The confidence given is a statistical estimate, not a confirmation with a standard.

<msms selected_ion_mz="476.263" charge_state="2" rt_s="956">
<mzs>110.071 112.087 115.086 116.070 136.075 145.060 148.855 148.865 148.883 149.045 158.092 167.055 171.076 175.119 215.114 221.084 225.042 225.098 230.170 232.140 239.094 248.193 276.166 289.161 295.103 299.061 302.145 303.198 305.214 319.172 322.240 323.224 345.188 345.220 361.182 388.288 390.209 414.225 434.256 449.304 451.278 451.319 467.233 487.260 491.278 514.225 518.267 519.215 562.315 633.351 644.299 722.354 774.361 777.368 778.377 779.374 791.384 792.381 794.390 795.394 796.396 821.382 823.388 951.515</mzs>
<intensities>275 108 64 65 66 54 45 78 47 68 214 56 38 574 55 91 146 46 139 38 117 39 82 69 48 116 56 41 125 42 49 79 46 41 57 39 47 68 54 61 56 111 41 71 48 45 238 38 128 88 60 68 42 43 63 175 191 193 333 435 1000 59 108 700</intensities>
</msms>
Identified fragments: 112.09: immonium R-17; 158.09: y1-17; 175.12: y1; 215.11: y2-17; 232.14: y2; 302.15: y3-17; 305.21: intact tag; 319.17: y3; 390.21: y4; 434.26: b1; 491.28: b2; 518.27: y6; 562.32: b3; 633.35: b4; 951.52: precursor
Call: [TMTpro]-EGAASGR, secure
Bond coverage: 6 of 6; Residues the ladder does not order: none

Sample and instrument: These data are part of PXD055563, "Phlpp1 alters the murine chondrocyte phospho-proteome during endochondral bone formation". The sample was taken from Mus musculus. The protease used was trypsin. The instrument in this experiment was Orbitrap Fusion Lumos.